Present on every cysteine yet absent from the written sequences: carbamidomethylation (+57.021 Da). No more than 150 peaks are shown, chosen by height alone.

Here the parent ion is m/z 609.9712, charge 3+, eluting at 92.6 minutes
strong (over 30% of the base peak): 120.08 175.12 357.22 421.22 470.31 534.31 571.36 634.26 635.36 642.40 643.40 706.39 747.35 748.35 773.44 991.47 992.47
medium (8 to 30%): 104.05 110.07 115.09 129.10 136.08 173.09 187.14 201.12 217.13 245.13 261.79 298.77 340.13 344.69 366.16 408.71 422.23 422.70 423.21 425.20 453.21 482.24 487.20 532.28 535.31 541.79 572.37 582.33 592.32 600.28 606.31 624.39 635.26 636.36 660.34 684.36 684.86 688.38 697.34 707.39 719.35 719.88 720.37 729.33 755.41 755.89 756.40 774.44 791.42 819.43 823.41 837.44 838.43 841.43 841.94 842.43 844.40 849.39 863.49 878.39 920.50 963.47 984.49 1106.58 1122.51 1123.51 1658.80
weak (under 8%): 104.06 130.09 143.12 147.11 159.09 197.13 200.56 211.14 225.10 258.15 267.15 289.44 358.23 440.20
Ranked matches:
- FFSHDLPFMATLVM[+15.9949]R | almost certain
Modified residues: oxidation on M14
Formula: C85H126N20O21S2
Theoretical neutral mass: 1826.8848 Da
Error: +3.8 ppm
Cleavages seen: 9 of 14
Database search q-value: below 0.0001
Protein match: poly(ADP-ribose) glycohydrolase (TGME49_280380, A0A125YTH0)
Organism: Toxoplasma gondii
Precursor neutral mass: 1826.892 Da
Matched peaks:
imm. M: 104.05
imm. H: 110.07
imm. F: 120.08
int. AT: 173.09
y1: 175.12
int. PF-CO: 217.13
int. SH: 225.10
int. PF: 245.13
a2: 267.15
int. SHD: 340.13
y6-H2O^2+: 344.69
y3-CH4SO: 357.22
y3-CH4SO 13C: 358.23
y3: 421.22
y3 13C: 422.23
b7^2+: 422.70
b7^2+ 13C: 423.21
int. SHDL: 453.21
y4-CH4SO: 470.31
y9-H2O^2+: 532.28
y4: 534.31
y4 13C: 535.31
y5-CH4SO: 571.36
b5: 634.26
y5: 635.36
y5 13C: 636.36
y6-CH4SO: 642.40
y6-CH4SO 13C: 643.40
y6-H2O: 688.38
y6: 706.39
y6 13C: 707.39
a6: 719.35
b6-H2O: 729.33
b6: 747.35
b6 13C: 748.35
y7-CH4SO: 773.44
y7-CH4SO 13C: 774.44
y7: 837.44
b7: 844.40
y8-CH4SO: 920.50
a8: 963.47
b8: 991.47
b8 13C: 992.47
b9: 1122.51
b9 13C: 1123.51

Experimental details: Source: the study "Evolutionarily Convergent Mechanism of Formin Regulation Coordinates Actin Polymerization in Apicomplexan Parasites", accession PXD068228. Source species: Toxoplasma gondii ME49. Peptides were produced with trypsin as the protease. MS used: Orbitrap Eclipse.